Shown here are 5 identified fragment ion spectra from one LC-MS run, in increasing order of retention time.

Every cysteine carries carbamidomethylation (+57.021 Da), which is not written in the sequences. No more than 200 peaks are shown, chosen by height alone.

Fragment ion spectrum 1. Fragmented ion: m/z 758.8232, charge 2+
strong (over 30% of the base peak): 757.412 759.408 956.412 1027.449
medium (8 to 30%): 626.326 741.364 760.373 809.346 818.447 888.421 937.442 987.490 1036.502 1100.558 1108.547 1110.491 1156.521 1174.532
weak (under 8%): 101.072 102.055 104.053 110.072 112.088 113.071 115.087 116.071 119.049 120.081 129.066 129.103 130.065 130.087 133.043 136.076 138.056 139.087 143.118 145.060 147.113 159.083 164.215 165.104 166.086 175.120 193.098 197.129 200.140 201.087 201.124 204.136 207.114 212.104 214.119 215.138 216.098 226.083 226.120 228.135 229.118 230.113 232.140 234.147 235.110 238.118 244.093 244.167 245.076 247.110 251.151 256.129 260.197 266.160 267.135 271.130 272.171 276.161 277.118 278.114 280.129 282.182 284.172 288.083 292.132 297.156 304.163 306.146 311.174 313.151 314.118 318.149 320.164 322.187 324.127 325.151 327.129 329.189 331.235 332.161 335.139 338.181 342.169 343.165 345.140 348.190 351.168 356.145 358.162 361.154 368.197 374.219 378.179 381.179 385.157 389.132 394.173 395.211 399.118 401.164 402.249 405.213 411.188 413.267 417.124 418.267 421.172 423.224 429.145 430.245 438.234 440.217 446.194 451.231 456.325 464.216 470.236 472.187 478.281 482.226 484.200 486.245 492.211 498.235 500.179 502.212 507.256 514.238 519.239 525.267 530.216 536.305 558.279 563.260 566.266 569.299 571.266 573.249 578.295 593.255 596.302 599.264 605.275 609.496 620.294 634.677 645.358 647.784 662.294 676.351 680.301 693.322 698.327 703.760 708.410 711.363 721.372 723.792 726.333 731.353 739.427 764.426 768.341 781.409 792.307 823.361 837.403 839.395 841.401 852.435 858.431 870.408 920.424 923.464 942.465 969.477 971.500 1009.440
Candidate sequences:
* ENVM(ox)AFENDEFR	high
Modifications: oxidation on M4
Formula: C64H93N17O24S
Calculated mass: 1515.6300 Da
Intensity explained: 24%
Taxon: Toxoplasma gondii
Neutral mass: 1515.632 Da
Residues the ladder does not order: E1-N2
Assigned peaks: 102.055 = a_1 | 104.053 = immonium M | 112.088 = immonium R-NH3 | 120.081 = immonium F | 175.120 = y_1 | 216.098 = a_2 | 226.083 = b_2-H2O | 244.093 = b_2 | 318.149 = int(VM(ox)A) | 322.187 = y_2 | 325.151 = b_3-H2O | 343.165 = b_3 | 361.154 = int(NVM(ox)) | 451.231 = y_3 | 472.187 = b_4-H2O | 566.266 = y_4 | 662.294 = y_5-H2O | 680.301 = y_5 | 792.307 = y_6-NH3 | 809.346 = y_6 | 956.412 = y_7 | 1009.440 = y_8-H2O | 1027.449 = y_8 | 1110.491 = y_9-CH4SO

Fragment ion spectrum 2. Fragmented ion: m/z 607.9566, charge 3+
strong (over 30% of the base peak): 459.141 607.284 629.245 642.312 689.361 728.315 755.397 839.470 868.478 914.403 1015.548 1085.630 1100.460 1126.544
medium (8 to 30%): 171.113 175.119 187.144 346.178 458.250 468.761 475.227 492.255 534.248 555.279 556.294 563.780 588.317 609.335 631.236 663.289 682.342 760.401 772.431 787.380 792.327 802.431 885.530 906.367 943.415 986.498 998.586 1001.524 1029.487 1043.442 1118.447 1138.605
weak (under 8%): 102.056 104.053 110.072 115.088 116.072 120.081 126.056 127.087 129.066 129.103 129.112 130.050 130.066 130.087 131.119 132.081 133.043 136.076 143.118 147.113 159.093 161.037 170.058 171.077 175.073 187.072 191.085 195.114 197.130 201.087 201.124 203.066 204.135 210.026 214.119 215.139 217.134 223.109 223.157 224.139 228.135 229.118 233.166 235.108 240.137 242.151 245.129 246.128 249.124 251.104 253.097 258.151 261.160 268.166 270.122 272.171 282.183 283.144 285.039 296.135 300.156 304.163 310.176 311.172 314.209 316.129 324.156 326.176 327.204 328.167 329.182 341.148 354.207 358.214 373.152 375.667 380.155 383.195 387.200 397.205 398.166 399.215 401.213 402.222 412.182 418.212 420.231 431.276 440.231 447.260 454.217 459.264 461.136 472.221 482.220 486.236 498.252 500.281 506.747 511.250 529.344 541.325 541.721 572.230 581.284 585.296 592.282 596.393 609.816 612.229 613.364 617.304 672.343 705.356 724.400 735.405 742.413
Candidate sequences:
* TLVNLVM(ox)ENEENNMR	fairly high
Modifications: oxidation on M7
Formula: C73H124N22O28S2
Calculated mass: 1820.8397 Da
Intensity explained: 5%
Neutral mass: 1820.848 Da
Residues the ladder does not order: T1-L2, N4-L5, V6-E8, N12-M14
Assigned peaks: 102.056 = immonium E | 104.053 = immonium M | 129.112 = immonium R | 175.119 = y_1 | 187.144 = a_2 | 197.130 = b_2-H2O | 215.139 = b_2 | 314.209 = b_3 | 534.248 = y_4 | 541.325 = b_5 | 663.289 = y_5 | 792.327 = y_6 | 906.367 = y_7
Probably mixed in: TPFLLSGTSYK, charge 2, m/z 607.33; its peaks: 147.113 = y_1 | 310.176 = y_2 | 346.178 = b_3 | 459.264 = b_4 | 555.279 = y_5 | 642.312 = y_6 | 755.397 = y_7 | 868.478 = y_8 | 1015.548 = y_9

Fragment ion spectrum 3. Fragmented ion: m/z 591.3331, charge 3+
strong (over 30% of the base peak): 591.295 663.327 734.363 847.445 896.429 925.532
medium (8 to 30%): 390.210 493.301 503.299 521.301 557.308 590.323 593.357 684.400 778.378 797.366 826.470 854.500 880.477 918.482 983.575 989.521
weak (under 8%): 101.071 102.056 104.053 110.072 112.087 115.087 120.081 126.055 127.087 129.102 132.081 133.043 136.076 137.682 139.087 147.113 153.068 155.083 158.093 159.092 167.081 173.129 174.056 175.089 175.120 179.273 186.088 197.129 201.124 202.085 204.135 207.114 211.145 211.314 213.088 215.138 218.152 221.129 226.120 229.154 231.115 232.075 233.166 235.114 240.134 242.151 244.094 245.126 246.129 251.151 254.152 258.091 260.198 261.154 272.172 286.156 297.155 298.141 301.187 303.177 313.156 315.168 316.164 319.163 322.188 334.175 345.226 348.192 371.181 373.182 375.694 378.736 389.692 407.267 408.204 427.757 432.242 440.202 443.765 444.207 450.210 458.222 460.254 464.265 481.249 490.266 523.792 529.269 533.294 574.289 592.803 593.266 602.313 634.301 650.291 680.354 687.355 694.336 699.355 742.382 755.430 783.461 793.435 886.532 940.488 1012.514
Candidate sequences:
* LLKEEAVAAIACLSQR	high
Modifications: only the fixed ones
Formula: C76H134N22O24S
Calculated mass: 1770.9662 Da
Intensity explained: 43%
Neutral mass: 1770.977 Da
Residues the ladder does not order: L1-A6
Assigned peaks: 101.071 = immonium Q | 102.056 = immonium E | 112.087 = immonium R-NH3 | 133.043 = immonium C(cam) | 158.093 = y_1-NH3 | 173.129 = int(LS-CO) | 175.120 = y_1 | 201.124 = int(LS) | 232.075 = int(AC) | 242.151 = int(AVA) | 286.156 = y_2-NH3 | 303.177 = y_2 | 373.182 = y_3-NH3 | 390.210 = y_3 | 427.757 = b_8^2 | 458.222 = int(KEEA) | 503.299 = y_4 | 663.327 = y_5 | 684.400 = b_6 | 734.363 = y_6 | 783.461 = b_7 | 847.445 = y_7 | 854.500 = b_8 | 918.482 = y_8 | 925.532 = b_9 | 989.521 = y_9

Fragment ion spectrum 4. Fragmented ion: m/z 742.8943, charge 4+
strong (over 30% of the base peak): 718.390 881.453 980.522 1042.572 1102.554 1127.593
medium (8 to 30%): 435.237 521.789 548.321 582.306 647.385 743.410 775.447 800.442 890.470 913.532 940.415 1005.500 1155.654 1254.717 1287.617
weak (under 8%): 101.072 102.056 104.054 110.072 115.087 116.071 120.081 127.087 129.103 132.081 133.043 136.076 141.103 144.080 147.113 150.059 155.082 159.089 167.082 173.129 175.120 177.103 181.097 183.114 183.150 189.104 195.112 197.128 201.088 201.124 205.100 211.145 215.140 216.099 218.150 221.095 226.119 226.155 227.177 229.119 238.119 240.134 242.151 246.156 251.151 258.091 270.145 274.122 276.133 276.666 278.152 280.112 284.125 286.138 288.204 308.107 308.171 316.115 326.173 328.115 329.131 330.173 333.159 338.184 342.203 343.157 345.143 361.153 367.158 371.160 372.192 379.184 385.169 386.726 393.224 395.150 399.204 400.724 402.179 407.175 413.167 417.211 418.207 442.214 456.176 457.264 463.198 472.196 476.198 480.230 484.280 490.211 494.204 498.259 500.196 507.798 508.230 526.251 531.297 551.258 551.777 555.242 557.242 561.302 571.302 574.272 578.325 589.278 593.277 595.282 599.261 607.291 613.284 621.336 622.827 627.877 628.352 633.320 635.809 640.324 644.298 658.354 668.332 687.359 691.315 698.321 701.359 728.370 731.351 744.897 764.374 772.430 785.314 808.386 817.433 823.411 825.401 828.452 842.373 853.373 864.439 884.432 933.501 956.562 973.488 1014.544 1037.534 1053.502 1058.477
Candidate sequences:
* GLHHELLLEIVSPDAEIPDDQVIPYR	high
Modifications: none
Formula: C134H210N34O42
Calculated mass: 2967.5342 Da
Intensity explained: 38%
Neutral mass: 2967.548 Da
Residues the ladder does not order: G1-H3, H4-E5, S12-I17
Assigned peaks: 101.072 = immonium Q | 102.056 = immonium E | 110.072 = immonium H | 136.076 = immonium Y | 175.120 = y_1 | 284.125 = int(PDA) | 308.171 = b_3 | 316.115 = int(DAE) | 326.173 = int(IPD) | 328.115 = int(PDD) | 338.184 = y_2 | 342.203 = int(EIV) | 371.160 = int(SPDA) | 400.724 = b_7^2 | 413.167 = int(PDAE) | 418.207 = y_3-NH3 | 435.237 = y_3 | 456.176 = int(PDDQ) | 457.264 = b_8^2 | 521.789 = b_9^2 | 526.251 = int(PDAEI) | 531.297 = y_4-NH3 | 548.321 = y_4 | 551.777 = y_9^2 | 555.242 = int(PDDQV) | 574.272 = b_5 | 578.325 = b_10^2 | 647.385 = y_5 | 687.359 = b_6 | 775.447 = y_6 | 800.442 = b_7 | 890.470 = y_7 | 913.532 = b_8 | 1005.500 = y_8 | 1042.572 = b_9 | 1102.554 = y_9 | 1155.654 = b_10 | 1254.717 = b_11

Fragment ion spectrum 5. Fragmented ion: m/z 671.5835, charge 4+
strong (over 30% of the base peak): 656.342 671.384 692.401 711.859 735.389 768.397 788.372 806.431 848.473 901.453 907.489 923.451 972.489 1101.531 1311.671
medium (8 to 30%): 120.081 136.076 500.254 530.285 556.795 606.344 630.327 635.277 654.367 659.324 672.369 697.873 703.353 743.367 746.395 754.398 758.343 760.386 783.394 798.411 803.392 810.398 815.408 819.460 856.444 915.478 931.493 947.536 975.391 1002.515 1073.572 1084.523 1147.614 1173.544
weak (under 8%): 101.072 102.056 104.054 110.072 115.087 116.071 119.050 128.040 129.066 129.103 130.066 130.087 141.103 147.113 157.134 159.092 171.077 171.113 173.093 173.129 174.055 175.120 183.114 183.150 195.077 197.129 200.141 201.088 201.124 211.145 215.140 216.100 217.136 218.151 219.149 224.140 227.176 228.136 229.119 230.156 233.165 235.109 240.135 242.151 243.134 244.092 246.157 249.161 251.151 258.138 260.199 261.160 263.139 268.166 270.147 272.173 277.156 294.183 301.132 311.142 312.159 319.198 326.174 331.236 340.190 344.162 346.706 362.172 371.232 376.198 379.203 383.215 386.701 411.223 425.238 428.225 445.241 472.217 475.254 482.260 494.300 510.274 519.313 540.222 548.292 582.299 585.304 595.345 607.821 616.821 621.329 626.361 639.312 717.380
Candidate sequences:
* ALLAGVESDMAANEPLEAIEEFHAR	fairly high
Modifications: none
Formula: C116H183N31O40S
Calculated mass: 2682.2959 Da
Intensity explained: 34%
Neutral mass: 2682.305 Da
Residues the ladder does not order: A1-D9, M10-E14
Assigned peaks: 102.056 = immonium E | 104.054 = immonium M | 110.072 = immonium H | 120.081 = immonium F | 157.134 = a_2 | 175.120 = y_1 | 228.136 = int(AGV) | 242.151 = int(LAG) | 246.157 = y_2 | 340.190 = int(EPL) | 383.215 = y_3 | 411.223 = int(PLEA) | 530.285 = y_4 | 607.821 = y_10^2 | 656.342 = y_11^2 | 659.324 = y_5 | 711.859 = y_12-H2O^2 | 788.372 = y_6 | 856.444 = b_9 | 901.453 = y_7 | 972.489 = y_8 | 1084.523 = y_9-NH3 | 1101.531 = y_9 | 1311.671 = y_11
Probably mixed in: EKLEAYQHLFYLLQTNPTYLAK, charge 4, m/z 671.61; its peaks: 147.113 = y_1 | 218.151 = y_2 | 331.236 = y_3 | 371.232 = b_3 | 494.300 = y_4 | 595.345 = y_5 | 692.401 = y_6 | 907.489 = y_8

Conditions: Organisms in this study: Homo sapiens and Toxoplasma gondii RH. The study tests whether the transcription factors AP2XII-1 and AP2XI-2 repress merozoite genes in Toxoplasma tachyzoites. Human fibroblasts were infected with an RH strain in which both factors carry auxin-inducible degrons. The cells were treated with indole-3-acetic acid for 24, 32 or 48 h or mock-treated, and whole-proteome changes were measured in three biological replicates per condition. Sample conditions: strain: RH AP2XII-1 mAID / AP2XI-2 mAID; material: infected human foreskin fibroblast cells; genotype: AP2XII-1 and AP2XI-2 conditional double knockdown (auxin-inducible degron); treatment: indole-3-acetic acid (AP2 depletion); time: 48 h; medium: DMEM with 10% fetal bovine serum. Cleavage enzyme: trypsin. Measurements were performed with Q Exactive HF as the instrument.